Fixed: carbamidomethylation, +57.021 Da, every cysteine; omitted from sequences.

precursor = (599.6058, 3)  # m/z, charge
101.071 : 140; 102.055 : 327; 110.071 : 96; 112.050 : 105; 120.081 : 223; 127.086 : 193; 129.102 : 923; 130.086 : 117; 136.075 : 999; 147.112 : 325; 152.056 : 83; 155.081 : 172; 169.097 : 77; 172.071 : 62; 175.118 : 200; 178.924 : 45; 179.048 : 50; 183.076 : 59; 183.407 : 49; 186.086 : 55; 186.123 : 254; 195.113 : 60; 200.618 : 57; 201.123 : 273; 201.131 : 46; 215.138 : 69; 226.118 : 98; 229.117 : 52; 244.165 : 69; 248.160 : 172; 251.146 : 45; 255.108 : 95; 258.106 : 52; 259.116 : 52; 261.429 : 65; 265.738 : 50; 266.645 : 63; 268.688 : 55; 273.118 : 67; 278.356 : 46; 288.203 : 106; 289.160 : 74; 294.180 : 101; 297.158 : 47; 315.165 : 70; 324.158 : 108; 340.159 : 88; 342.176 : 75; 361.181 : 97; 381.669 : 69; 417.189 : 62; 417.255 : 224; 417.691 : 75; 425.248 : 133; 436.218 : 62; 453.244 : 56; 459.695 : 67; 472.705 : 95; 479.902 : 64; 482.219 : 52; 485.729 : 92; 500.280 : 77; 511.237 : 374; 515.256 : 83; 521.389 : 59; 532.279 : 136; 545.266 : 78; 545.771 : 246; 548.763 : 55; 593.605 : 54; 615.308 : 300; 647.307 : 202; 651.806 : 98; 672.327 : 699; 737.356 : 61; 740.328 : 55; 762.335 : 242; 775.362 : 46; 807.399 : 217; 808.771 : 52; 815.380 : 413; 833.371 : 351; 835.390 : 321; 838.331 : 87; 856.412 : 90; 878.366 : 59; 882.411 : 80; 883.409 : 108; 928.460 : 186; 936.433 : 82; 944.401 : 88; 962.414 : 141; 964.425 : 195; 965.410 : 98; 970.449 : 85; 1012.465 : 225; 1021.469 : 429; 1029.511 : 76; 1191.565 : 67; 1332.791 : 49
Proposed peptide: RITEDGYEADDDKNR
Posterior probability: 0.99
PTMs: none | Molecular formula: C72H113N23O31 | Calculated monoisotopic mass: 1795.7973 Da | Cleavages seen: 12 of 14 | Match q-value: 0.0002 | Observed mass: 1795.796 Da | Order taken from the database: R1-T3
Fragment matches: 102.06 imm(E) | 127.09 b2-NH3^2 | 136.08 imm(Y) | 175.12 y1 | 186.12 b3^2 | 200.62 y3-NH3^2 | 215.14 internal-IT | 266.65 y4^2 | 289.16 y2 | 324.16 y5^2 | 381.67 y6^2 | 417.19 y7^2 | 417.26 y3 | 472.71 y8-H2O^2 | 500.28 b4 | 515.26 y4-NH3 | 532.28 y4 | 593.61 precursor-H2O^3 | 615.31 b5 | 647.31 y5 | 672.33 b6 | 762.34 y6 | 807.40 a7 | 833.37 y7 | 835.39 b7 | 936.43 a8 | 944.40 y8-H2O | 962.41 y8 | 964.43 b8

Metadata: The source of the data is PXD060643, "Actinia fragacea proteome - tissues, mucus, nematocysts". The sample was taken from Actinia fragacea. Conditions of this sample: extract: SDT buffer protein extract, trypsin digest. The protease used was trypsin. Measured on Q Exactive HF.